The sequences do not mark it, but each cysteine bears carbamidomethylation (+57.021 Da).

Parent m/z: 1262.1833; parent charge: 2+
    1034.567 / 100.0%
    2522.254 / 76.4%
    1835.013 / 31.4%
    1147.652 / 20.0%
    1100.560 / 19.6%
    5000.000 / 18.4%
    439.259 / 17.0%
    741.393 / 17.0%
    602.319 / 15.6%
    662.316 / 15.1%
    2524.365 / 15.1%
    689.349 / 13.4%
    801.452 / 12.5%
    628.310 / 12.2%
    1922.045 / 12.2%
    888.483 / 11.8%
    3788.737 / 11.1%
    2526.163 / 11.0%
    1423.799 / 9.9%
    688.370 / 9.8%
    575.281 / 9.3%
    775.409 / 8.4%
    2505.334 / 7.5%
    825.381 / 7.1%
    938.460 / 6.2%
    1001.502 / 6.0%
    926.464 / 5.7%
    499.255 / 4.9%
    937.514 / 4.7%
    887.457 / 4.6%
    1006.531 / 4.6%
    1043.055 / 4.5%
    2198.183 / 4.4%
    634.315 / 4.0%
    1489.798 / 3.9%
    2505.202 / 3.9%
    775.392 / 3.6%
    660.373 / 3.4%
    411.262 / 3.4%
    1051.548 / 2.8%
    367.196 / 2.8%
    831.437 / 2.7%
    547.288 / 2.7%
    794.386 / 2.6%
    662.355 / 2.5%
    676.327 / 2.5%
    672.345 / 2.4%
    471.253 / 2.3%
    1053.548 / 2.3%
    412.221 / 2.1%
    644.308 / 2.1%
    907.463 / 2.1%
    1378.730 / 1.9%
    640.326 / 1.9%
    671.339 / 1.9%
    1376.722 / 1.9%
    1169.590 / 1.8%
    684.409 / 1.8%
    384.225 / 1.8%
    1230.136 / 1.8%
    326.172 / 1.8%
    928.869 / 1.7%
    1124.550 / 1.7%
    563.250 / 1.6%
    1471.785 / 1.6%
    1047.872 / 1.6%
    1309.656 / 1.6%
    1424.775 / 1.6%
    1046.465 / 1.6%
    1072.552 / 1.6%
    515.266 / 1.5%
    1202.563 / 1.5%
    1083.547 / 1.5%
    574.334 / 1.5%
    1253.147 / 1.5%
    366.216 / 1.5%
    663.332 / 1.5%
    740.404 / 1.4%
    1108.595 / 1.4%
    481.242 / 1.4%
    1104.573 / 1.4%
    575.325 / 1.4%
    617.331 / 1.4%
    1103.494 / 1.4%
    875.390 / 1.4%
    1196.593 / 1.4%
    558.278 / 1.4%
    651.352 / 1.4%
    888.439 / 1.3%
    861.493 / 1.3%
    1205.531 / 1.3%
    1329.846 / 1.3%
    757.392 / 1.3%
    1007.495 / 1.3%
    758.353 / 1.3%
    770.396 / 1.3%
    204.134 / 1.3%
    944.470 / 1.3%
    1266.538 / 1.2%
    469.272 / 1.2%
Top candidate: [Gln->pyro-Glu]-QTIIYSPTGGVYILPPVINFYGK
Assignment confidence: about even
Lower-ranked matches: [Gln->pyro-Glu]-QTIIYSPTGGVYIIPPVINFYGK - about even
Leucine and isoleucine cannot be told apart here.
Neutral mass: 2522.352 Da
Fragment assignments under the best match: {"204.134": "y2", "326.172": "b3", "367.196": "y3", "411.262": "a4", "412.221": "PTGGV internal", "439.259": "b4", "575.281": "PTGGVY internal", "602.319": "b5", "628.310": "y5", "671.339": "b6-H2O", "689.349": "b6", "741.393": "y6", "887.457": "b8", "926.464": "b9-H2O", "937.514": "y8", "944.470": "b9", "1001.502": "b10", "1034.567": "y9", "1043.055": "y19(2+)", "1083.547": "b11-NH3", "1100.560": "b11", "1147.652": "y10", "1376.722": "b13", "1423.799": "y12", "1471.785": "b14-H2O", "1489.798": "b14", "1835.013": "y17", "1922.045": "y18", "2198.183": "y20"}

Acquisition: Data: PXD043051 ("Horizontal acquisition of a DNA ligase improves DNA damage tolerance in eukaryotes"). The sample was obtained from Adineta vaga. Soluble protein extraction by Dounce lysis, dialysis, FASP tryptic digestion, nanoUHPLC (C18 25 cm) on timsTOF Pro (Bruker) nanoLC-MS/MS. Experimental condition: material: whole animal soluble protein extract. The proteins were cleaved with trypsin. The experiment used timsTOF Pro as its mass spectrometer.